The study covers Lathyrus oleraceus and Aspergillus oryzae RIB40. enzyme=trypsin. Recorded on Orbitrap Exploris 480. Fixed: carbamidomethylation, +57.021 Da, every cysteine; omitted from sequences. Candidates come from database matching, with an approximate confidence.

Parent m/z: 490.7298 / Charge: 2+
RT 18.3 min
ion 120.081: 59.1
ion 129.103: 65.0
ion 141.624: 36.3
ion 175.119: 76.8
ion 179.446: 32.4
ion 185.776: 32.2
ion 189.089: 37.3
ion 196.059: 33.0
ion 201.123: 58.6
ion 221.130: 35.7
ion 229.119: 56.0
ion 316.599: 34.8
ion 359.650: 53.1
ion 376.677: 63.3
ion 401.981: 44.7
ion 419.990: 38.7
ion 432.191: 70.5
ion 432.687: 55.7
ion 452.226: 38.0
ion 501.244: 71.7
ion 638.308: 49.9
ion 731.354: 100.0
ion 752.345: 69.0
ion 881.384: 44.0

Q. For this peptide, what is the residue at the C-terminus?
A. That is arginine (R).

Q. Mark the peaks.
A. 175.119 = y1; 501.244 = y4; 638.308 = y5; 752.345 = y6; 376.677 = y6^2; 881.384 = y7; 229.119 = b2; 432.191 = y7-H2O^2; 432.687 = y7-NH3^2; 201.123 = a2

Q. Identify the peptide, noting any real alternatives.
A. VENHDNPR
Confidence: near certain, 99%